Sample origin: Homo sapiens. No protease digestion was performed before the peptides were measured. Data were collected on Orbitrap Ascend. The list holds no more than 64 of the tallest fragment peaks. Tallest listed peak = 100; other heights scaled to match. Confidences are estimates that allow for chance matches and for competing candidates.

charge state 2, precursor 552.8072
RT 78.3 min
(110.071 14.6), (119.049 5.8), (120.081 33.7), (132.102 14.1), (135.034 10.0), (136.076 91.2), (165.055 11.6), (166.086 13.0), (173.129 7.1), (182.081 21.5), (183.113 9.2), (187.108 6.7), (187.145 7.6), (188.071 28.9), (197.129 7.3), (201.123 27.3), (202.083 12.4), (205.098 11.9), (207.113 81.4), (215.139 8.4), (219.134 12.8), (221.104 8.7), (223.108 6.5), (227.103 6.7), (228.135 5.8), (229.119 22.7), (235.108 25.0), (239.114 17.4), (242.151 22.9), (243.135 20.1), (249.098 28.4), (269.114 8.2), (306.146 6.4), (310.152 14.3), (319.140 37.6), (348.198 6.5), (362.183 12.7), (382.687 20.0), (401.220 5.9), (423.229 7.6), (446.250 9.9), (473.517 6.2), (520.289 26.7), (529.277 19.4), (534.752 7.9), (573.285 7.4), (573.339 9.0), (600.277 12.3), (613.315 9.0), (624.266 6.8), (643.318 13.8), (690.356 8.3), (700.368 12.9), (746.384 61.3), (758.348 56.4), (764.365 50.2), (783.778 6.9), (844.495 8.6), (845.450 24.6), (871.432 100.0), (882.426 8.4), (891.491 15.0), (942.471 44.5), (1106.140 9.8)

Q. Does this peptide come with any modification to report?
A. Negative.

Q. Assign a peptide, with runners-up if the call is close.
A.
1. THAPLPEVQL, probability 99%

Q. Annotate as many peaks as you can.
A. {"746.38": "b7", "520.29": "b5", "845.45": "b8", "242.15": "y2-H2O", "243.14": "y2-NH3", "239.11": "b2", "110.07": "Imm-H", "310.15": "b3", "132.10": "y1", "221.10": "b2-H2O", "423.23": "b8(2+)"}